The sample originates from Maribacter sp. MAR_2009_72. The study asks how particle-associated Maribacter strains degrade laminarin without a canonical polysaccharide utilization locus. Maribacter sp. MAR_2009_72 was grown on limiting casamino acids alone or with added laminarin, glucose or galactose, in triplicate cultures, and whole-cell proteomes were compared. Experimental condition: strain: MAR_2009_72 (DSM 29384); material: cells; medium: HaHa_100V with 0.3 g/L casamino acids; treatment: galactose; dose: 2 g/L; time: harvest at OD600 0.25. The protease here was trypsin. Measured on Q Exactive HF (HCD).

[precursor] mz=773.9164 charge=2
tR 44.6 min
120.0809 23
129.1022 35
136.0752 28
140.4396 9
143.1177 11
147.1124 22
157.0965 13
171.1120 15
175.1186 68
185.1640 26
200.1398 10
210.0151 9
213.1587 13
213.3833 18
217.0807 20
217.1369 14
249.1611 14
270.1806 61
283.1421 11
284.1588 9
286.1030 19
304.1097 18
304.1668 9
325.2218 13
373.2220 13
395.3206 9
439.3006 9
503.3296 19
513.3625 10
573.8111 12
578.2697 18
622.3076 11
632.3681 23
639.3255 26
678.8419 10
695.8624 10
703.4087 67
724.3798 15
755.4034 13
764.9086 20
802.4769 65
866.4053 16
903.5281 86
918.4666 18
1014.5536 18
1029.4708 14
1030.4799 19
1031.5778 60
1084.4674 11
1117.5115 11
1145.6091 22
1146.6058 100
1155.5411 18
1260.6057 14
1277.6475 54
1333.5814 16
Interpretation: VGIMDQTVAESIKR (prob. 99%)
Modifications: none | Chemical formula: C65H115N19O22S | Precursor mass error: -0.1 ppm | Cleavages seen: 11 of 13 | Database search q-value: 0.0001 | Residues the ladder does not order: S11-K13
Peaks accounted for: y1 (175.1186), y4 (503.3296), y5 (632.3681), y6 (703.4087), y7 (802.4769), y8 (903.5281), y9 (1031.5778), y10 (1146.6058), y10^2 (573.8111), y11 (1277.6475), y11^2 (639.3255), y12^2 (695.8624), y13^2 (724.3798), b2 (157.0965), b3 (270.1806), y9-NH3 (1014.5536), y11-NH3 (1260.6057), a2 (129.1022), precursor-H2O^2 (764.9086), int GI-CO (143.1177), int GI (171.1120), int ES (217.0807)